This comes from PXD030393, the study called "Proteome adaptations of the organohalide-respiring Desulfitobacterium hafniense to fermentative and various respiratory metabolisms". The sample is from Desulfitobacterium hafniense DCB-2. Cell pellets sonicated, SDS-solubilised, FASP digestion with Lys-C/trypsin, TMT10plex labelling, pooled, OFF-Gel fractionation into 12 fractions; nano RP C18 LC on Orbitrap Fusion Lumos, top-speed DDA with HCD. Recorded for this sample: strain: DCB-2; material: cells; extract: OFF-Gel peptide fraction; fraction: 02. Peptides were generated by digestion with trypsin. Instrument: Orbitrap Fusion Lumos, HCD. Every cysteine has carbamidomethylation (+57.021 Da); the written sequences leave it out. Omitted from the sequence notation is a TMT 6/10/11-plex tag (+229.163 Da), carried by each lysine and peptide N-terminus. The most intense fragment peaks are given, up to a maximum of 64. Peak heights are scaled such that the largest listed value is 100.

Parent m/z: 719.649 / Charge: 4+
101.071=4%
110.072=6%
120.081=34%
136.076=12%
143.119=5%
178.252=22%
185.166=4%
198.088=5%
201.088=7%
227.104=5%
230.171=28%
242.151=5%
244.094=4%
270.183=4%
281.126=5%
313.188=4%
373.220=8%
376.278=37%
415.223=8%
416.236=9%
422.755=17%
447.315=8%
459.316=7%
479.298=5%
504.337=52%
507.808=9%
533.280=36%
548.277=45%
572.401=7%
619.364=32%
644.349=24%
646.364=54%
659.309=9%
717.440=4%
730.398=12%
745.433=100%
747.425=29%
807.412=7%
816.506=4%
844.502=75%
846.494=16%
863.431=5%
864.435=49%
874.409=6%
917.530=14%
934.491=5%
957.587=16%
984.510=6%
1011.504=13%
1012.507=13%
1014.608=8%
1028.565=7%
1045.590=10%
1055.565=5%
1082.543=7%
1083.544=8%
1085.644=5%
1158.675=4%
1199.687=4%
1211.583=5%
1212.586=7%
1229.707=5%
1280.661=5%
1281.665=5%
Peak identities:
  376.278 y1
  447.315 y2
  504.337 y3
  619.364 y4
  747.425 y5
  846.494 y6
  917.530 y7
  1045.590 y8
  1158.675 y9
  1229.707 y10
  533.280 b3
  646.364 b4
  745.433 b5
  844.502 b6
  957.587 b7
  1014.608 b8
  1085.644 b9
  1199.687 b11
  730.398 y5-NH3
  1028.565 y8-NH3
  717.440 a5
  816.506 a6
  242.151 int IQ
  244.094 int QD
  270.183 int VIG
  313.188 int AIQ
  101.071 immonium Q
  230.171 intact tag
Rank 1: STDIVVIGAGGAGM[Oxidation]TAAIQAVQDGAK
Match confidence: confident
Lower-ranked matches: -
Monoisotopic mass: 2874.5527 Da; Share of listed intensity explained: 59%; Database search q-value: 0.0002; Protein match: Urocanate reductase (Dhaf_4309, B8FUP4); Residues: 42-67; Organism: Desulfitobacterium hafniense; Observed mass: 2874.567 Da; Order not shown by the fragments: S1-D3, A12-A16